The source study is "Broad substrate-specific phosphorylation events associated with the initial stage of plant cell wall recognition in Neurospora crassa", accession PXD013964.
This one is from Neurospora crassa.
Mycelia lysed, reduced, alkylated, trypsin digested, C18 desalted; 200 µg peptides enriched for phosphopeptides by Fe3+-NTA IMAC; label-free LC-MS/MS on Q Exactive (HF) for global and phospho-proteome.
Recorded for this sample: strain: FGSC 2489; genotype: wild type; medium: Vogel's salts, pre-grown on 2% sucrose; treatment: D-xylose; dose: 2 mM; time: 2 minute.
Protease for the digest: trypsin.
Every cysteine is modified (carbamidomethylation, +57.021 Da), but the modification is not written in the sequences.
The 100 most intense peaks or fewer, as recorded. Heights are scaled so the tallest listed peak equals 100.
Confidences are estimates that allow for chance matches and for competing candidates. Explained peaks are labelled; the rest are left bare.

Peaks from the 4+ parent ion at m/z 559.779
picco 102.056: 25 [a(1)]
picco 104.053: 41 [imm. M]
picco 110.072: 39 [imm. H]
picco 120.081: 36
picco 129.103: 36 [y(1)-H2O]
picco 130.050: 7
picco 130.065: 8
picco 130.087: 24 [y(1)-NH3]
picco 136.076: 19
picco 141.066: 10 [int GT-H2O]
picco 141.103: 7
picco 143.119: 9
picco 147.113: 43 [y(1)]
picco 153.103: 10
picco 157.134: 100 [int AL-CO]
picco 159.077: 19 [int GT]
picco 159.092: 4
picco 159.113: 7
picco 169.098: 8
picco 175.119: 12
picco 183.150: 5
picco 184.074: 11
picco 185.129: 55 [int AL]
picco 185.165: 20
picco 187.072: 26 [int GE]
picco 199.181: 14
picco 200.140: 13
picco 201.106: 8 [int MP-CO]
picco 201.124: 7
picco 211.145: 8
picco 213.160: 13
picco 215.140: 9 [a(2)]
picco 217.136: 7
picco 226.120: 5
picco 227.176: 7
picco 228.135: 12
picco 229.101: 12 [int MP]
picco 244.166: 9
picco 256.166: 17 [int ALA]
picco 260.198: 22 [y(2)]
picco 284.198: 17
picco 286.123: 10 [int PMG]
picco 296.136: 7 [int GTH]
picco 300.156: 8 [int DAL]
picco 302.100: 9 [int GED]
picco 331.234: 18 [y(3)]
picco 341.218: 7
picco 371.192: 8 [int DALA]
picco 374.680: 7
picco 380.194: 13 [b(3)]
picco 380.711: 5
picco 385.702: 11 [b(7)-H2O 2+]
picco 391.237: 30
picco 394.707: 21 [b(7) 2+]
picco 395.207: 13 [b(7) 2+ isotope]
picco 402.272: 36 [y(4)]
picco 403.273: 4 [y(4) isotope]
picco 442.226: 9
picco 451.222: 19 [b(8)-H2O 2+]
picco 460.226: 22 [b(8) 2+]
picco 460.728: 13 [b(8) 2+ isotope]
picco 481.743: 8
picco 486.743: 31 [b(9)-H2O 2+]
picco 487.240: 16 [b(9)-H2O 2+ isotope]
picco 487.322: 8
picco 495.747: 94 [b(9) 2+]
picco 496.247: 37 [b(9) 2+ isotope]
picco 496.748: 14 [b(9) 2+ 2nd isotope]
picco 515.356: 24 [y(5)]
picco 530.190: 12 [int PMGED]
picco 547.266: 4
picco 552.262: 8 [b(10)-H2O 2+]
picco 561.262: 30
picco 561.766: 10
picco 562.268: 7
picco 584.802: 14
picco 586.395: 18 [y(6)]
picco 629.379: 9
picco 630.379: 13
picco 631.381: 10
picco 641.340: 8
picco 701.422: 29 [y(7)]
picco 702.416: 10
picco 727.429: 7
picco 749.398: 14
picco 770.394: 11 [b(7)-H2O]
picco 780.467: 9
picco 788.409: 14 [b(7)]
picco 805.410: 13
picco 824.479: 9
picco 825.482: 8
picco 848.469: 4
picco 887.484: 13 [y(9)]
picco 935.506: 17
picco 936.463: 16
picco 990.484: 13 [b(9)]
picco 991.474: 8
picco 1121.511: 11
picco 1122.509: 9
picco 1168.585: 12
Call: EIHLGTHMAMPMGEDALAALK (confidence 99%)
Mods: none | Molecular formula: C96H158N26O29S3 | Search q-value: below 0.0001 | Protein: Twinfilin (NCU16698, U9W5F4) | Protein positions: 170-190 | Measured neutral mass: 2235.087 Da | Residues whose order the peaks leave open: E1-H3, L4-H7, M10-M12, G13-E14